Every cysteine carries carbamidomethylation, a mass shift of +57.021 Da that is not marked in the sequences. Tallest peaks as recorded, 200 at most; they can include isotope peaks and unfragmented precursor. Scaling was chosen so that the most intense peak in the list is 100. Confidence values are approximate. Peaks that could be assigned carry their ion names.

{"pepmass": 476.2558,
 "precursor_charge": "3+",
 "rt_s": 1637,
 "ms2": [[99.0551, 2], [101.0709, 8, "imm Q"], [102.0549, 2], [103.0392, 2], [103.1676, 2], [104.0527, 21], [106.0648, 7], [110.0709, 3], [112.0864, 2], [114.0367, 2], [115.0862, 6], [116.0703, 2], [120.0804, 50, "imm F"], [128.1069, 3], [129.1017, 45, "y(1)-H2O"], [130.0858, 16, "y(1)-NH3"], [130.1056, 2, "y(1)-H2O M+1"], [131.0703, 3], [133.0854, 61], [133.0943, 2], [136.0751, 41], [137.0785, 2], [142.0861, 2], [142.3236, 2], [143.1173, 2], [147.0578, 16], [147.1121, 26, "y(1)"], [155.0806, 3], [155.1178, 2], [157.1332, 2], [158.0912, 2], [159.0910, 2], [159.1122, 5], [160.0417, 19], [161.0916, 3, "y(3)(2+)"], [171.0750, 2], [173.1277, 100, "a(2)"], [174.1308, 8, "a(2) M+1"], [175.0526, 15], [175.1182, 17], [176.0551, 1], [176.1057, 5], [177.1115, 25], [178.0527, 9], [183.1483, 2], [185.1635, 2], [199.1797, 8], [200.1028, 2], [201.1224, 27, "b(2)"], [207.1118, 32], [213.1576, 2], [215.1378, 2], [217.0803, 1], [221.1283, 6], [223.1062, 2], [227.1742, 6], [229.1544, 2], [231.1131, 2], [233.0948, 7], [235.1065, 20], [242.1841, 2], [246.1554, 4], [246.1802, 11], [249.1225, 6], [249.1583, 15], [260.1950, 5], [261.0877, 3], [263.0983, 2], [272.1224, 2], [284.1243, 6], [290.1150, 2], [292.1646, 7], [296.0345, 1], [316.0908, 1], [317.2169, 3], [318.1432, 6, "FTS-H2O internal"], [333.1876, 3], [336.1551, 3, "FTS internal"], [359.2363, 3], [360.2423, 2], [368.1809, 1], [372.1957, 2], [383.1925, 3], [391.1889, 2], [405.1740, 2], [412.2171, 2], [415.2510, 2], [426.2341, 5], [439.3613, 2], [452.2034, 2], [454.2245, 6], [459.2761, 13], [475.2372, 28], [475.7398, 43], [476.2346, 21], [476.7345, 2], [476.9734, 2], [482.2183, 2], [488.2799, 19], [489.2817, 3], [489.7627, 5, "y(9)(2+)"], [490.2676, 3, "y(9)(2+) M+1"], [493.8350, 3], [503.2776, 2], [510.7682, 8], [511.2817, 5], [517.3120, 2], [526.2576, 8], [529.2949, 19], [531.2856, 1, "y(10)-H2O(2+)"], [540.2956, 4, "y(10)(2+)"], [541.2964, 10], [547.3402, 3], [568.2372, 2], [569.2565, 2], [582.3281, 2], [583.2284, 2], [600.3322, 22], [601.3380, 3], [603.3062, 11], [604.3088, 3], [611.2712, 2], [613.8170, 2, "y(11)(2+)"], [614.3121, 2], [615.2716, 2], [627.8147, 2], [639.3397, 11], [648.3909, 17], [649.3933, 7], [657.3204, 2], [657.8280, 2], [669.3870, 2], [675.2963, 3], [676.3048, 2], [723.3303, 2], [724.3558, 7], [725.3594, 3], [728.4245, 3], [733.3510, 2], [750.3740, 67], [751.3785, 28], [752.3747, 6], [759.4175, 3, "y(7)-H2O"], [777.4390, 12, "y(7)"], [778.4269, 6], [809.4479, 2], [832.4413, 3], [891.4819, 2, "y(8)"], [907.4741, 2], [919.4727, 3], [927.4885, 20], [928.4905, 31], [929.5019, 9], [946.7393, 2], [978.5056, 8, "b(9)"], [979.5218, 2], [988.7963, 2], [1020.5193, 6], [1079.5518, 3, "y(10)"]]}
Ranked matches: {"VTFTSNIQSKSSK": 0.80}

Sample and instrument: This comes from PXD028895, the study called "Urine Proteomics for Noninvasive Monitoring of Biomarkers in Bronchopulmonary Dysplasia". The biological source of the sample is Homo sapiens. The protein sample was treated with trypsin for digestion. Acquired on Q Exactive with HCD.